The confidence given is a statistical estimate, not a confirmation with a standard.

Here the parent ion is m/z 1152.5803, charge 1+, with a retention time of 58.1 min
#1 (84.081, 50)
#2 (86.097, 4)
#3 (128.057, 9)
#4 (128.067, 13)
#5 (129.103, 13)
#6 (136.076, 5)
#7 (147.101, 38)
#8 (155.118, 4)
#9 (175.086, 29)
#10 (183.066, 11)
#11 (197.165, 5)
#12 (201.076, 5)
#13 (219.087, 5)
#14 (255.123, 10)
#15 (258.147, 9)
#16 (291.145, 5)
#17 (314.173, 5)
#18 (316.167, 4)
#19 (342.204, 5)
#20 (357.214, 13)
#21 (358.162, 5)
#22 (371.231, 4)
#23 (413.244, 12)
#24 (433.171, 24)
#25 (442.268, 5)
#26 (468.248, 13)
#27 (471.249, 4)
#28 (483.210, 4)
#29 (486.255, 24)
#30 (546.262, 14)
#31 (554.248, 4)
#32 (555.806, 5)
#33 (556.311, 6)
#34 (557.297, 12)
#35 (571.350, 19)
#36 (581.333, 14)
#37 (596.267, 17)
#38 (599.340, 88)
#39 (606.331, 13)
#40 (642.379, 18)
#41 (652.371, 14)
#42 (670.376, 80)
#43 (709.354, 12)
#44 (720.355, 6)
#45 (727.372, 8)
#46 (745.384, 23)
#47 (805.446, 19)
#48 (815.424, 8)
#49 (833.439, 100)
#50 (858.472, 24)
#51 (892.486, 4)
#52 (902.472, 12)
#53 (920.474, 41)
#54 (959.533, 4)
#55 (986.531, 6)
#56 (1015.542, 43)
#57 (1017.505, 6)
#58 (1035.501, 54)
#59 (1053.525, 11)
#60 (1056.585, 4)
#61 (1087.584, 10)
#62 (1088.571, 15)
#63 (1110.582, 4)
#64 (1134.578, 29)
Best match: KEVEIAYSDV
Chance of being right: 0.99
Chemical formula: C51H81N11O19
Annotated peaks:
K-NH3 immonium	84.081
L/I immonium	86.097
Y immonium	136.076
b2	258.147
EIA internal	314.173
VEI internal	342.204
b3	357.214
EVE internal	358.162
EVEI internal	471.249
y4	483.210
b4	486.255
y5	554.248
a5	571.350
b5-H2O	581.333
b5	599.340
a6	642.379
b6-H2O	652.371
b6	670.376
a7	805.446
b7-H2O	815.424
b7	833.439
b8-H2O	902.472
b8	920.474
b9	1035.501
precursor-H2O	1134.578

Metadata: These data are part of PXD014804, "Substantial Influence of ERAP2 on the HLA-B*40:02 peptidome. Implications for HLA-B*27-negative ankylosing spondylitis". Taxon: Homo sapiens. Sample details: strain: HMy2.C1R transfected with HLA-B*40:02; material: B lymphoblastoid cells; extract: HLA class I-bound peptides (W6/32 immunoaffinity, acid elution). Measurement was carried out with no protease digestion. Mass spectrometer Q Exactive, fragmentation HCD.